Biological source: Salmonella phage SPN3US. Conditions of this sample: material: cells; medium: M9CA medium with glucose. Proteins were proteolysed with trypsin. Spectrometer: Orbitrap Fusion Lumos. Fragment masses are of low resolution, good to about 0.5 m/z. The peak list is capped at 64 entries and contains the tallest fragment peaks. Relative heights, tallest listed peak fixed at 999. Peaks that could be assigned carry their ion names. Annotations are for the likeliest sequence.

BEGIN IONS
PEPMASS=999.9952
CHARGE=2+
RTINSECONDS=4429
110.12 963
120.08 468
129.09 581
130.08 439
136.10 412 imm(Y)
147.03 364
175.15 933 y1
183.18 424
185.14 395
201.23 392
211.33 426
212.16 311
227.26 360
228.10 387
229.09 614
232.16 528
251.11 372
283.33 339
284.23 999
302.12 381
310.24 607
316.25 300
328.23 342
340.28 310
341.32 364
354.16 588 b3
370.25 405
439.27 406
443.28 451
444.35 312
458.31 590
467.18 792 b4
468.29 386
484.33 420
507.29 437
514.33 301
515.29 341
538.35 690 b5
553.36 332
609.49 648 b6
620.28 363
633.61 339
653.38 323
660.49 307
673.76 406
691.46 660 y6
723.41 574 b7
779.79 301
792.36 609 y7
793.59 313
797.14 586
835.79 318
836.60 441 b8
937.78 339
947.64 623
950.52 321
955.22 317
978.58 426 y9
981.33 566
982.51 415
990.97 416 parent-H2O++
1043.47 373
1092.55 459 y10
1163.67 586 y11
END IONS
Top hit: (pyro)-QEILAANIANADTPGYQAR, confident, 99%
Precursor neutral mass: 1997.976 Da
Order not shown by the fragments: Q1-I3, A11-D12, P14-A18